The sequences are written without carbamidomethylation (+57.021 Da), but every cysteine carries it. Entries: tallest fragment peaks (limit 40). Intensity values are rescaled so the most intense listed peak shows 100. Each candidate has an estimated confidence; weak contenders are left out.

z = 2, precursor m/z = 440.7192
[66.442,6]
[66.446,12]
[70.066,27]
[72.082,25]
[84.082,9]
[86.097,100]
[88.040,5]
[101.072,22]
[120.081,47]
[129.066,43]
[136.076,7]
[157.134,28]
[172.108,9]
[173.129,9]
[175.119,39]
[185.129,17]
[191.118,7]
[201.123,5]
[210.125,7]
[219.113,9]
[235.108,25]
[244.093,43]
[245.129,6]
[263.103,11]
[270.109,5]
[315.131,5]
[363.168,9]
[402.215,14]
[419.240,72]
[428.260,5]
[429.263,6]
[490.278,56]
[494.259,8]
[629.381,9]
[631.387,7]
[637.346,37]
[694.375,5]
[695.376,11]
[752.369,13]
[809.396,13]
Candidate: AGDFAPFR, probability 99%
Modifications: none
Chemical formula: C41H57N11O11
Calculated mass: 879.4239 Da
Error: -0.1 ppm
Explained intensity: 62%
Bonds covered: 6 of 7
Protein: beta-N-acetylhexosaminidase (Pden_1868, A1B371)
Interpreted peaks:
ion	m/z
y3	419.240
y4	490.278
Imm-F	120.081
b3	244.093
b2	129.066
y1	175.119
y5	637.346
Imm-P	70.066
int. DF-CO	235.108
a2	101.072
y3-NH3	402.215
y6	752.369
y7	809.396
int. DF	263.103
int. FA	219.113
int. FA-CO	191.118
int. PF	245.129
Imm-D	88.040

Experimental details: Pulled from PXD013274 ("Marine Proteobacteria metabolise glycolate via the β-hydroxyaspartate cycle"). Origin (species): Paracoccus denitrificans PD1222. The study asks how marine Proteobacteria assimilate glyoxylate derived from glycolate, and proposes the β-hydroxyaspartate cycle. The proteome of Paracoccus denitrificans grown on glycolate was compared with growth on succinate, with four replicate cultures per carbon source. Sample details: strain: PD1222; material: cells; time: mid-exponential phase; extract: SDS lysate, tryptic peptides (SP3). Proteolysis was carried out with trypsin. Note that the instrument was Q Exactive.